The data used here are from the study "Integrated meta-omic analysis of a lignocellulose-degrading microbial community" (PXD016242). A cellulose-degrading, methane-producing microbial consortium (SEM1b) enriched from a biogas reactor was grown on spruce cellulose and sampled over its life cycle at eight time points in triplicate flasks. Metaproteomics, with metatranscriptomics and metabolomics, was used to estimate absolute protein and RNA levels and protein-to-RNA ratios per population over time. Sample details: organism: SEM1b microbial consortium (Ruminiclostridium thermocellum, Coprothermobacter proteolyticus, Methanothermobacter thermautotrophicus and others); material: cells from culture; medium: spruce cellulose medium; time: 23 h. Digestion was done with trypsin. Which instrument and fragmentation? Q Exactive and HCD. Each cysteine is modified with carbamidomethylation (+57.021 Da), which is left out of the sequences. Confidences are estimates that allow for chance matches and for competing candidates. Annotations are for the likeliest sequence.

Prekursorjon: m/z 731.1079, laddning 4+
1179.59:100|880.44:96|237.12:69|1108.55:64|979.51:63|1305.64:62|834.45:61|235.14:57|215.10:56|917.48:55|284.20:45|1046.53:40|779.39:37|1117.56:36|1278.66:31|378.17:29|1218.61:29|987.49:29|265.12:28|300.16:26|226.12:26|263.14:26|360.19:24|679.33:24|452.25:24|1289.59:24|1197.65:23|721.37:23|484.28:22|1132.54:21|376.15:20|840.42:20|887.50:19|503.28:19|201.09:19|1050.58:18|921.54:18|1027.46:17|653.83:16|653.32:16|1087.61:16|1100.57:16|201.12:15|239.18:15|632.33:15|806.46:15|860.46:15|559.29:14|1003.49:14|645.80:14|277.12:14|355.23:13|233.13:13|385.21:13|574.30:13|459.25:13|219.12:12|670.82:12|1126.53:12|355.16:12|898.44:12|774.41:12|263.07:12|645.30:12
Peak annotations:
- 452.25: y4
- 860.46: y8
- 917.48: y9
- 459.25: y9^2+
- 1046.53: y10
- 1117.56: y11
- 559.29: y11^2+
- 1218.61: y12
- 1305.64: y13
- 653.32: y13^2+
- 215.10: b2
- 378.17: b3
- 653.83: y13^2+ 13C
Interpretation: DVYVENIHSFANNISTAEGGTHLTGFK
Assignment confidence: high
Competing matches: -
Elemental formula: C129H193N35O43
Monoisotopic mass: 2920.3992 Da
Error: +1.1 ppm
Cleavages seen: 9 of 26
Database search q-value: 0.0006
Source protein: DNA gyrase subunit B (gyrB, A3DHZ9)
Protein positions: 266-292
Residues whose order the peaks leave open: D1-V2, V4-I14, G20-L23, T24-K27